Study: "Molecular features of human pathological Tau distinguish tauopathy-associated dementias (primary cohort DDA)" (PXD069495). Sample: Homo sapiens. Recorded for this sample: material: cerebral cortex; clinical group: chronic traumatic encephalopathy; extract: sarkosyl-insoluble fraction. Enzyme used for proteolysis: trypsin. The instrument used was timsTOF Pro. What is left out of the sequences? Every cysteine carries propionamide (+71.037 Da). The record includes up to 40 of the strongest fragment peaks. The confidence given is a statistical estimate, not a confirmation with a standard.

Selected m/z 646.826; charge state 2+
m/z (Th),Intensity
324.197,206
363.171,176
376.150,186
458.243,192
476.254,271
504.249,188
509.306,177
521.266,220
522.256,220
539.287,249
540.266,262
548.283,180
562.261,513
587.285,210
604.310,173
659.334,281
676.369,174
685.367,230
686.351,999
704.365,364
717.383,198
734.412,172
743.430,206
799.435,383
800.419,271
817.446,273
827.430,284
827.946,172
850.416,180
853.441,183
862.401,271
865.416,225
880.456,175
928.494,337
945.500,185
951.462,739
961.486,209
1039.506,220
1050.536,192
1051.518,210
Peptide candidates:
1) EIVTNFLAGFE(-h2o)A (confidence 85%)
Formula: C61H89N13O18; Explained intensity: 50%; Backbone bonds with an ion: 6 of 11; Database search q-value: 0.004; Protein: ATP synthase F(1) complex subunit alpha, mitochondrial (ATP5F1A, P25705)
Peaks accounted for:
y8 850.416
y9 +T 951.462
y10 +V 1050.536
b6 704.365
b7 +L 817.446
b9 +AG 945.500
b3-H2O 324.197
b5-H2O 539.287
b5-NH3 540.266
b6-H2O 686.351
b7-H2O 799.435
b7-NH3 800.419
b9-NH3 928.494
a6 676.369
int. TNF 363.171
int. TNFL 476.254